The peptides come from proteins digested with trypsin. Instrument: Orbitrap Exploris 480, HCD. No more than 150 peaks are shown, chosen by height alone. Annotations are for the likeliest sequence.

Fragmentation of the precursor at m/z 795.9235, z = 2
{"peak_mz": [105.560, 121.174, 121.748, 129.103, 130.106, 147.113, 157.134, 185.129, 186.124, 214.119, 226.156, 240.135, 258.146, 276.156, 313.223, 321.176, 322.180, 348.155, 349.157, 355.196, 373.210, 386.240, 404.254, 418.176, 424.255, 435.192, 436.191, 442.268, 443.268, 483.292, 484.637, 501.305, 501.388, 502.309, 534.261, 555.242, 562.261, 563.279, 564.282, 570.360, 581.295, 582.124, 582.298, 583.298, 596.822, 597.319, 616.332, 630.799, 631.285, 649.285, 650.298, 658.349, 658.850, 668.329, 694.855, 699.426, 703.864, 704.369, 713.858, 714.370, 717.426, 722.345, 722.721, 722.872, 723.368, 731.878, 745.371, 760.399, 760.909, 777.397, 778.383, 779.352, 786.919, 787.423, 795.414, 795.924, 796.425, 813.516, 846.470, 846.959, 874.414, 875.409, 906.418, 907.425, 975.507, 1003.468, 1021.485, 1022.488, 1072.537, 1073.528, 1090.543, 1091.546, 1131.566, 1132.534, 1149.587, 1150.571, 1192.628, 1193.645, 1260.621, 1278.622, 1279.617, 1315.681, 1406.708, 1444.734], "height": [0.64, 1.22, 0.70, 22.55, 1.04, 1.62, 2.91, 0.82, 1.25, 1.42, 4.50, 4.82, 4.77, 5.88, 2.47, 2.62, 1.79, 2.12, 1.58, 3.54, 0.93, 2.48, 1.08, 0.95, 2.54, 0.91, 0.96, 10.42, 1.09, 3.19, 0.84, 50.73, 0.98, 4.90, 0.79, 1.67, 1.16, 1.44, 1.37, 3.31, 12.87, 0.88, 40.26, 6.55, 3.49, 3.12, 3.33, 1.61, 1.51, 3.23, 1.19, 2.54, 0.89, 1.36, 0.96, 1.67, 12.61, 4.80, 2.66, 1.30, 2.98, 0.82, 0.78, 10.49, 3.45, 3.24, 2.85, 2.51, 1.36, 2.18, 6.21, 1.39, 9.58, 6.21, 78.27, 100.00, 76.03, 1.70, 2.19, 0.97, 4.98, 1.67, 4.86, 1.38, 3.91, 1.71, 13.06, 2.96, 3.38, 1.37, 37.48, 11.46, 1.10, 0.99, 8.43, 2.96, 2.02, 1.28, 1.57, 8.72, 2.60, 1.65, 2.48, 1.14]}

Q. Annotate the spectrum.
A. 147.11 (y1), 276.16 (y2), 404.25 (y3), 501.31 (y4), 616.33 (y5), 745.37 (y6), 874.41 (y7), 1021.49 (y8), 1149.59 (y9), 1278.62 (y10), 1406.71 (y11), 703.86 (y11 2+), 760.40 (y12 2+), 185.13 (b2), 313.22 (b3), 442.27 (b4), 570.36 (b5), 717.43 (b6), 846.47 (b7), 975.51 (b8), 1090.54 (b9), 1315.68 (b11), 658.35 (b11 2+), 1444.73 (b12), 722.87 (b12 2+), 129.10 (y1-H2O), 258.15 (y2-H2O), 386.24 (y3-H2O), 483.29 (y4-H2O), 1003.47 (y8-H2O), 1131.57 (y9-H2O), 1260.62 (y10-H2O), 630.80 (y10-H2O 2+), 694.86 (y11-H2O 2+), 424.26 (b4-H2O), 699.43 (b6-H2O), 1072.54 (b9-H2O), 713.86 (b12-H2O 2+), 157.13 (a2), 786.92 (precursor-H2O 2+), 795.92 (precursor 2+), 226.16 (internal-PK), 355.20 (internal-PKE), 534.26 (internal-EKFE), 130.11 (y1-H2O M+1), 443.27 (b4 M+1), 502.31 (y4 M+1), 658.85 (b11 2+ M+1), 704.37 (y11 2+ M+1), 723.37 (b12 2+ M+1), 787.42 (precursor-H2O 2+ M+1), 796.43 (precursor 2+ M+1), 1022.49 (y8 M+1), 1091.55 (b9 M+1), 1279.62 (y10 M+1)

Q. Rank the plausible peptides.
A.
1. ALKEKFEEDPKEK: near certain

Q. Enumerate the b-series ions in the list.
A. b2, b3, b4, b5, b6, b7, b8, b9, b11 and b12.

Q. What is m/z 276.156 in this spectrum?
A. Peak at m/z 276.156, assigned y2: the last 2 residues (EK), charge 1+.

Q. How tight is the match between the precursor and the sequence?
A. The calculated m/z is 795.9223, so the error is +1.5 ppm.

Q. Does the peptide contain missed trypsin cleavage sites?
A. Missed cleavages: 3; C-terminal to K3, K5 and K11.